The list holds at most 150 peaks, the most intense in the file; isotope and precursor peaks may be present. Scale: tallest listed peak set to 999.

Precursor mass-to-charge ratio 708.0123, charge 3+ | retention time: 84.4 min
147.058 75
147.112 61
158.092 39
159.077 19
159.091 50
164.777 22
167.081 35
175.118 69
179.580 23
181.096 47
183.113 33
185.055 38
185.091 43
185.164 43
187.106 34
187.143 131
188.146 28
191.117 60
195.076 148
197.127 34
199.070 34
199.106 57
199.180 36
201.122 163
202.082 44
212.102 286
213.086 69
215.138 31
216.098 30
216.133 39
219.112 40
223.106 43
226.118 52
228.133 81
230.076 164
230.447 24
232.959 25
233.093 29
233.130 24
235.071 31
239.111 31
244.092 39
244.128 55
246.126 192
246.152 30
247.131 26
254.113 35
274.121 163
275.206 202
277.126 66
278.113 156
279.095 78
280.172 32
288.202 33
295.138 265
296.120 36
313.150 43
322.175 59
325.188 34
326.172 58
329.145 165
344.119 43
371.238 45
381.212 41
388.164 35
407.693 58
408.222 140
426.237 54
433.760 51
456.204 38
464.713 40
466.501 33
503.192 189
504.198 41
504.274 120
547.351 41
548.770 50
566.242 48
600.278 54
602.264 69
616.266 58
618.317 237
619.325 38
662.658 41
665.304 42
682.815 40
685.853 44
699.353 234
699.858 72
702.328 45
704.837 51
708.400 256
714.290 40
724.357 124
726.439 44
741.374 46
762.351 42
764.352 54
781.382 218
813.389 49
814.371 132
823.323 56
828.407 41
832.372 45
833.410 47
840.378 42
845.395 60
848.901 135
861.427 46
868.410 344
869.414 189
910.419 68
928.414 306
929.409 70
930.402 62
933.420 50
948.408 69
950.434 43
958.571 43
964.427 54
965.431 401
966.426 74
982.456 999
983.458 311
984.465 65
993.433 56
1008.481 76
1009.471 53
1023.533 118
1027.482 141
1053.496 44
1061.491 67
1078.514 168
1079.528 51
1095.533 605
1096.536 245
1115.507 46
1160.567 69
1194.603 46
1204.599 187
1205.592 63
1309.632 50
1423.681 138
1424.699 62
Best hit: NPTIC(+71.04)VNDVINSYNNDKK (fair, 75%); or PNTIC(+71.04)VNDVINSYNNDKK (speculative, 10%)
Two adjacent residues could be the other way round.
Neutral mass: 2121.015 Da
Assignments (top candidate):
y1: 147.112
internal PT-H2O: 181.096
y3-NH3 2+: 187.106
internal TI-CO: 187.143
internal TI-CO isotope: 188.146
b2-NH3: 195.076
internal TI-H2O: 197.127
internal PT: 199.106
internal NS: 202.082
b2: 212.102
internal TI: 215.138
internal IN: 228.133
internal ND: 230.076
y4-NH3 2+: 244.128
internal C(+71.04)V-CO: 246.126
internal C(+71.04)V-CO isotope: 247.131
internal C(+71.04)V: 274.121
y2: 275.206
internal YN: 278.113
b3-H2O: 295.138
b3-NH3: 296.120
b3: 313.150
internal VND: 329.145
internal NND: 344.119
internal C(+71.04)VN: 388.164
b4-H2O: 408.222
b4: 426.237
internal C(+71.04)VND: 503.192
internal C(+71.04)VND isotope: 504.198
y4: 504.274
b5: 600.278
y5: 618.317
y5 isotope: 619.325
b6: 699.353
prec-NH3 3+: 702.328
y6-NH3: 764.352
y6: 781.382
b7: 813.389
y14-NH3 2+: 840.378
y14 2+: 848.901
y7: 868.410
y7 isotope: 869.414
b8: 928.414
b8 isotope: 929.409
y8-NH3: 965.431
y8: 982.456
y8 isotope: 983.458
y8 2nd isotope: 984.465
b9-H2O: 1009.471
b9: 1027.482
y9-NH3: 1078.514
y9: 1095.533
y9 isotope: 1096.536
y10: 1194.603
y11: 1309.632
y12: 1423.681

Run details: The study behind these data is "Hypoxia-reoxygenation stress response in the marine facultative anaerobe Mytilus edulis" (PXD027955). The sample originates from Mytilus edulis. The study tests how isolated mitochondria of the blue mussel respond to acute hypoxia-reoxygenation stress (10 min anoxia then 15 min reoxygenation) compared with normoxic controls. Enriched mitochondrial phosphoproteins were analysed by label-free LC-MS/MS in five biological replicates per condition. Sample conditions: material: digestive gland mitochondria; extract: phosphoprotein enrichment; treatment: hypoxia-reoxygenation (10 min anoxia, 15 min reoxygenation). Digestion was done with trypsin. Acquisition instrument: Q Exactive.